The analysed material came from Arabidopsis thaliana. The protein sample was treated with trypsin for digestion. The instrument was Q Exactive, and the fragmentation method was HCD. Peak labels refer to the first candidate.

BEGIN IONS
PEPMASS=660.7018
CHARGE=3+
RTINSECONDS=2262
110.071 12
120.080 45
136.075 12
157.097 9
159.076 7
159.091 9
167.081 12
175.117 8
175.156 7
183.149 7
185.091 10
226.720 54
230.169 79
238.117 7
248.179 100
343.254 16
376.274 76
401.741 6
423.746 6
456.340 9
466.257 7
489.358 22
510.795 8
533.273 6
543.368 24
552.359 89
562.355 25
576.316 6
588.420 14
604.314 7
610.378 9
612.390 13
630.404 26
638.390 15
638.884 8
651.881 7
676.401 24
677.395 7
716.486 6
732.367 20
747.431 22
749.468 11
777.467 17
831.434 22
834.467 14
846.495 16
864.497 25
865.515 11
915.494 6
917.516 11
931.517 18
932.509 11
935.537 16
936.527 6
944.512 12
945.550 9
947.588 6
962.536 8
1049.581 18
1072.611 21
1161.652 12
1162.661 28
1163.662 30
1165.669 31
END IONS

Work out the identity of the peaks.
{"y1": 376.274, "y2": 562.355, "y3": 676.401, "y4": 747.431, "y5": 834.467, "y6": 931.517, "y6++": 466.257, "b1": 343.254, "b2": 456.340, "b3": 543.368, "b4": 630.404, "b5": 777.467, "b6": 864.497, "b7": 935.537, "b8": 1049.581, "b4-H2O": 612.390, "b6-H2O": 846.495, "b7-H2O": 917.516, "a5": 749.468, "imm(F)": 120.080, "imm(W)": 159.091, "intact tag": 230.169, "y3 iso1": 677.395, "b6 iso1": 865.515, "y6 iso1": 932.509, "b7 iso1": 936.527}

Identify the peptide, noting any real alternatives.
[TMT6plex]-LLSSFSANPSANWK[TMT6plex]
Estimated confidence: 0.99

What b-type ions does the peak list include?
b1, b2, b3, b4, b5, b6, b7 and b8.

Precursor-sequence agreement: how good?
m/z (calc) = 660.7033; error = -2.3 ppm.